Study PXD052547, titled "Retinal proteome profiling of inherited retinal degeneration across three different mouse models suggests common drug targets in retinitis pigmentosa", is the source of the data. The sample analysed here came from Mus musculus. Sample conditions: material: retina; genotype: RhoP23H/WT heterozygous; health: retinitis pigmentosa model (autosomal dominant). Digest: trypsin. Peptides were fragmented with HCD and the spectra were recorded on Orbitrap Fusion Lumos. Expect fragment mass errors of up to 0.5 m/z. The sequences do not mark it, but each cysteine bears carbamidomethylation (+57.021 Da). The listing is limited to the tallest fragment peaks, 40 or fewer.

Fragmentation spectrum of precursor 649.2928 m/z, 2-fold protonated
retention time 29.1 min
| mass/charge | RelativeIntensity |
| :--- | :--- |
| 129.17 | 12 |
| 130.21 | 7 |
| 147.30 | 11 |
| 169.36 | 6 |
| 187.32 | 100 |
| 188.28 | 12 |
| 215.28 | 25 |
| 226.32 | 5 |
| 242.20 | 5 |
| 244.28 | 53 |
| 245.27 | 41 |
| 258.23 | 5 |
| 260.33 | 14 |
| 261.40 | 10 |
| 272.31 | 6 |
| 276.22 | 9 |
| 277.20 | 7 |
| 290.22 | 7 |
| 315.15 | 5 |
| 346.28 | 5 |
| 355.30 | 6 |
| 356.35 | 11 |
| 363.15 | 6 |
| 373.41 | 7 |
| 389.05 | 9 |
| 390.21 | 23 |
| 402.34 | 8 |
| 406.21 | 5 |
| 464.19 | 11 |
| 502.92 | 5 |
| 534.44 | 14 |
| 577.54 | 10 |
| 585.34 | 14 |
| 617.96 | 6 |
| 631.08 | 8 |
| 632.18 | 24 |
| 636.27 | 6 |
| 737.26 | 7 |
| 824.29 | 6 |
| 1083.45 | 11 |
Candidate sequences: {"TLGSDSTGDTSEK": "almost certain, 99%"}
Chemical formula: C50H84N14O26; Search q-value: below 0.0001
Fragment annotation: 129.17 y1-H2O | 147.30 y1 | 187.32 a2 | 215.28 b2 | 244.28 a3 | 258.23 y2-H2O | 272.31 b3 | 276.22 y2 | 346.28 y3-NH3 | 363.15 y3 | 464.19 y4 | 636.27 y6 | 737.26 y7 | 824.29 y8 | 1083.45 y11